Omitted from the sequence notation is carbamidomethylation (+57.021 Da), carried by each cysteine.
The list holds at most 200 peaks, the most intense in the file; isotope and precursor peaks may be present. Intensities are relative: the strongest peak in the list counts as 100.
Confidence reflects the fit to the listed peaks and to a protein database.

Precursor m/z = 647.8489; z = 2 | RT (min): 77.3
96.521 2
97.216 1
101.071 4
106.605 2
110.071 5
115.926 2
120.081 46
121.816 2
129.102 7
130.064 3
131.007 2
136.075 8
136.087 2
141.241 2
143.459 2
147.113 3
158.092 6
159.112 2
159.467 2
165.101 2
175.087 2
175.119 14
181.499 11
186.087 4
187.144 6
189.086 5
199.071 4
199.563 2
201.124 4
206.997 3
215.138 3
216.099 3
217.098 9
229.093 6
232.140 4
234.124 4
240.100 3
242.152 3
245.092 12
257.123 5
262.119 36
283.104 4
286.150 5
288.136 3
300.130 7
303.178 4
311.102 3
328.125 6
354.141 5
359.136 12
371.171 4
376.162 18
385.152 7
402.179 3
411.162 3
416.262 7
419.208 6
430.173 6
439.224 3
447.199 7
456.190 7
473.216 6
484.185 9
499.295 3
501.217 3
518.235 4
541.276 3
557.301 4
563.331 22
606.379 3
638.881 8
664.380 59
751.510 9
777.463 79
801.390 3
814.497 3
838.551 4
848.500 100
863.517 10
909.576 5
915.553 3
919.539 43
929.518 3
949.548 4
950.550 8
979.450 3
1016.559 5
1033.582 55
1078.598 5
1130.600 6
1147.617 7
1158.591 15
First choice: FNNAALTFLQR
Posterior probability: 0.99
Modified residues: none
Theoretical neutral mass: 1293.6830 Da
Precursor error: +0.2 ppm
Bond coverage: 10 of 10
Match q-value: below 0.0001
Observed mass: 1293.683 Da
Stretches of unproven order: none
Ion assignments: immonium Q at 101.071 | immonium F at 120.081 | y1-NH3 at 158.092 | y1 at 175.119 | internal NA at 186.087 | internal LT-CO at 187.144 | internal LT at 215.138 | internal NN at 229.093 | a2 at 234.124 | internal LQ at 242.152 | b2-NH3 at 245.092 | internal NAA at 257.123 | b2 at 262.119 | y2-NH3 at 286.150 | internal NNA at 300.130 | y2 at 303.178 | b3-NH3 at 359.136 | internal NNAA at 371.171 | b3 at 376.162 | y3 at 416.262 | a4 at 419.208 | b4-NH3 at 430.173 | b4 at 447.199 | b5 at 518.235 | y4 at 563.331 | y5 at 664.380 | y6 at 777.463 | y7 at 848.500 | y8 at 919.539 | y9-NH3 at 1016.559 | y9 at 1033.582 | y10-NH3 at 1130.600 | y10 at 1147.617

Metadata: The sample was sourced from Toxoplasma gondii ME49. Bead-bound proteins boiled in reducing buffer, partly separated on 12% Bis-Tris gel, Coomassie-stained, excised, reduced, alkylated, trypsin-digested in gel; 2 h C18 nanoLC on Orbitrap Eclipse, data-dependent HCD MS2. Sample conditions: strain: ME49; extract: in-gel tryptic digest. The digest was prepared with trypsin. Instrument used: Orbitrap Eclipse.